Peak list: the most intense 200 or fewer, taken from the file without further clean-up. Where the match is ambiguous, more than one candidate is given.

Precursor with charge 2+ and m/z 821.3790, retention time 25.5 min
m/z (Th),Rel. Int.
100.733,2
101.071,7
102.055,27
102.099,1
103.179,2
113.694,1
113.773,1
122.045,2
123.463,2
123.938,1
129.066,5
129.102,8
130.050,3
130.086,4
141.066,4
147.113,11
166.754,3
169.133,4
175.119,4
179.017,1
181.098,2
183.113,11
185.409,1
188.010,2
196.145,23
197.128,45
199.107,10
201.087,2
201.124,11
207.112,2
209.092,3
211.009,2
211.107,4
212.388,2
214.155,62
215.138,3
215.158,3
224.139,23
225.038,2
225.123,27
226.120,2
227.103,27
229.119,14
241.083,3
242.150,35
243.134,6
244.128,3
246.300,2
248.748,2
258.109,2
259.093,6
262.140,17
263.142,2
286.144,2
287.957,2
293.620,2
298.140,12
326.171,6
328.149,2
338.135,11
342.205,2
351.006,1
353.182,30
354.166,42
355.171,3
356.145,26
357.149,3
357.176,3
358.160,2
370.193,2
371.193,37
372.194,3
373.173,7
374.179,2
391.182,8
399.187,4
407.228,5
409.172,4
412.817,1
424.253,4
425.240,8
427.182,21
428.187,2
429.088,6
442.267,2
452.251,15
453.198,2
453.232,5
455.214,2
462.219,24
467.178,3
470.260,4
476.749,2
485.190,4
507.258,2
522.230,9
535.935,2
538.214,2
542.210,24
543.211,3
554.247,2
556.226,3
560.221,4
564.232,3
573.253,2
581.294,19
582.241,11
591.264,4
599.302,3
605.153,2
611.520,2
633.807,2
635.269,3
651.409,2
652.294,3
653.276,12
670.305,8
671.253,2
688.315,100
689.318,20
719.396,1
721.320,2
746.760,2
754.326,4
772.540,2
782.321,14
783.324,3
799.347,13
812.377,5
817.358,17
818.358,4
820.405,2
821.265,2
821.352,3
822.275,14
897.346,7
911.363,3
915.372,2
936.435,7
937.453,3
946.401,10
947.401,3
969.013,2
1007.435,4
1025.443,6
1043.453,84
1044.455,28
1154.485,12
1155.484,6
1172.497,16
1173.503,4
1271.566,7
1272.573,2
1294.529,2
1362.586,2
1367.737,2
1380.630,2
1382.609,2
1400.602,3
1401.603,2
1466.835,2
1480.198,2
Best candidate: QLEVEPEEPEAEN(+0.98)K, near certain
Formula: C69H108N16O30 | Precursor mass error: +1.0 ppm | Source protein: Lon protease homolog, mitochondrial (LONP1, P36776) | Organism: Homo sapiens | Stretches of unproven order: Q1-L2
Annotation: 101.071 [a1], 102.055 [immonium E], 129.102 [y1-H2O], 130.086 [y1-NH3], 147.113 [y1], 199.107 [internal EP-CO], 201.087 [internal EA], 201.124 [internal EV-CO], 209.092 [internal EP-H2O], 211.107 [internal EV-H2O], 214.155 [a2], 215.138 [internal LE-CO], 215.158 [a2 iso1], 224.139 [b2-H2O], 225.123 [b2-NH3], 227.103 [internal EP], 229.119 [internal EV], 241.083 [internal EE-H2O], 242.150 [b2], 243.134 [internal LE], 244.128 [y2-H2O], 259.093 [internal EE], 262.140 [y2], 263.142 [y2 iso1], 298.140 [internal PEA], 326.171 [internal VEP], 338.135 [internal EPE-H2O], 342.205 [internal LEV], 353.182 [b3-H2O], 354.166 [b3-NH3], 355.171 [b3-NH3 iso1], 356.145 [internal EPE], 357.149 [internal EPE iso1], 358.160 [internal EVE], 371.193 [b3], 372.194 [b3 iso1], 373.173 [y3-H2O], 374.179 [y3-H2O iso1], 391.182 [y3], 427.182 [internal EPEA], 428.187 [internal EPEA iso1], 442.267 [a4], 452.251 [b4-H2O], 453.198 [internal PEEP], 453.232 [b4-NH3], 455.214 [internal EVEP], 462.219 [y4], 470.260 [b4], 485.190 [internal EPEE], 522.230 [y9++], 542.210 [internal PEAEN(+0.98)], 543.211 [internal PEAEN(+0.98) iso1], 573.253 [y5-H2O], 581.294 [b5-H2O], 582.241 [internal PEEPE], 591.264 [y5], 599.302 [b5], 653.276 [internal PEEPEA], 670.305 [y6-H2O], 688.315 [y6], 689.318 [y6 iso1], 799.347 [y7-H2O], 812.377 [prec-H2O++], 817.358 [y7], 818.358 [y7 iso1], 936.435 [b8-H2O], 946.401 [y8], 947.401 [y8 iso1], 1025.443 [y9-H2O], 1043.453 [y9], 1044.455 [y9 iso1], 1154.485 [y10-H2O], 1155.484 [y10-H2O iso1], 1172.497 [y10], 1173.503 [y10 iso1], 1271.566 [y11], 1272.573 [y11 iso1], 1382.609 [y12-H2O], 1400.602 [y12], 1401.603 [y12 iso1]

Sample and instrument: Organism of origin: Homo sapiens. Recorded for this sample: clinical group: histologically normal; time: adult; material: adrenal gland; extract: basic reversed-phase peptide fractionation; method: basic reversed-phase fractionation, LTQ Orbitrap Velos; fraction: 16. enzyme=trypsin. Frag. method: HCD.